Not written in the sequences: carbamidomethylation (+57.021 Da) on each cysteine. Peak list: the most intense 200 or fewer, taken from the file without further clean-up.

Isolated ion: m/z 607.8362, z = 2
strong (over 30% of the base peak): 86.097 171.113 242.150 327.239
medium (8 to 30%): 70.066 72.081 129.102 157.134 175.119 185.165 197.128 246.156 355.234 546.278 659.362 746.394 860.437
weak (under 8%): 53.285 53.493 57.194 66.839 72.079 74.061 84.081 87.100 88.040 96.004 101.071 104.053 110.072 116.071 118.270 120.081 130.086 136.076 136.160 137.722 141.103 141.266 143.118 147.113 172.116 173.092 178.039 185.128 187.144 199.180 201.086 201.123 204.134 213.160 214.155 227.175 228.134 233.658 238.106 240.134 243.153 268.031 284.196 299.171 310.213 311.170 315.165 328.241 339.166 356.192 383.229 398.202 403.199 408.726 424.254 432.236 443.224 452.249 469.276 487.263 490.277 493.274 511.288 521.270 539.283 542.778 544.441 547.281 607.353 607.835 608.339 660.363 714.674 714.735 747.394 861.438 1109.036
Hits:
* LGAINSINWAR, near certain, 99%
Precursor mass error: +0.9 ppm; Protein: Threonine synthase (THR4, J9VI85); Residues: 229-239; Precursor neutral mass: 1213.658 Da; Stretches of unproven order: L1-G2
Fragment annotation:
86.097	imm L/I
87.100	imm L/I isotope
143.118	a2
157.134	int AI-CO
171.113	b2
172.116	b2 isotope
175.119	y1
185.128	int AI
201.123	int SI
214.155	a3
228.134	int IN
242.150	b3
243.153	b3 isotope
246.156	y2
299.171	int AIN
315.165	int INS
327.239	a4
328.241	a4 isotope
355.234	b4
356.192	int GAIN
432.236	y3
452.249	b5-NH3
469.276	b5
487.263	y8++
539.283	b6-NH3
542.778	y10-NH3++
546.278	y4
547.281	y4 isotope
607.835	prec++
608.339	prec++ isotope
659.362	y5
660.363	y5 isotope
746.394	y6
747.394	y6 isotope
860.437	y7
861.438	y7 isotope

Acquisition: Taxonomy: Cryptococcus neoformans VNI. The sample: strain: clinical isolate 2807 (VNI); material: cytoplasmic protein extract of yeast cells; medium: minimal medium. Digestion: trypsin. Acquired on Q Exactive HF.